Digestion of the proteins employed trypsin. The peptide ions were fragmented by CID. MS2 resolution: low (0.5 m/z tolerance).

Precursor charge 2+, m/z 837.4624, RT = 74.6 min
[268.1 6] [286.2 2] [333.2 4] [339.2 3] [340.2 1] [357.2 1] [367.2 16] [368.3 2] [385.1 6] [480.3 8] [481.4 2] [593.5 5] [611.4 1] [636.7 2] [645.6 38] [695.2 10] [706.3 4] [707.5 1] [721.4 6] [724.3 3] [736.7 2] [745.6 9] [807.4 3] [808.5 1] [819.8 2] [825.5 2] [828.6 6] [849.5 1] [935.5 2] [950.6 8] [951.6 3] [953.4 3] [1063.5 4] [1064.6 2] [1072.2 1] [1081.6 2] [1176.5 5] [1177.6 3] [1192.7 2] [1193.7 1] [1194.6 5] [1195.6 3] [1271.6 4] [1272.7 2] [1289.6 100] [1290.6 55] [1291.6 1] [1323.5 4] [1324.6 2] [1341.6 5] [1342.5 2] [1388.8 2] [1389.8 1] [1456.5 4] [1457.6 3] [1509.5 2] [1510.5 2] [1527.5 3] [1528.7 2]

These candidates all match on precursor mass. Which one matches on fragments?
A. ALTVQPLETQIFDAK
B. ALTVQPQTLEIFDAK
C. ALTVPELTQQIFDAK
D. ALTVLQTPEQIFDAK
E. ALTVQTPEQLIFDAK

Best fit: C

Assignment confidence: confident
Labelled peaks: 1289.6 [y11], 1290.6 [y11 iso1], 645.6 [y11^2], 367.2 [b4-H2O], 695.2 [y12^2], 745.6 [y13^2], 480.3 [y4], 950.6 [y8], 385.1 [b4], 268.1 [b3-H2O], 828.6 [precursor-H2O^2], 721.4 [y6], 1176.5 [b11-H2O], 1194.6 [b11], 1341.6 [b12], 1271.6 [y11-H2O], 706.3 [b7-H2O], 333.2 [y3], 1456.5 [b13], 807.4 [b8-H2O], 1457.6 [b13 iso1], 724.3 [b7], 951.6 [y8 iso1], 1195.6 [b11 iso1], 953.4 [b9], 935.5 [b9-H2O], 1342.5 [b12 iso1], 825.5 [b8], 1081.6 [b10], 481.4 [y4 iso1], 368.3 [b4-H2O iso1], 808.5 [b8-H2O iso1], 707.5 [b7-H2O iso1]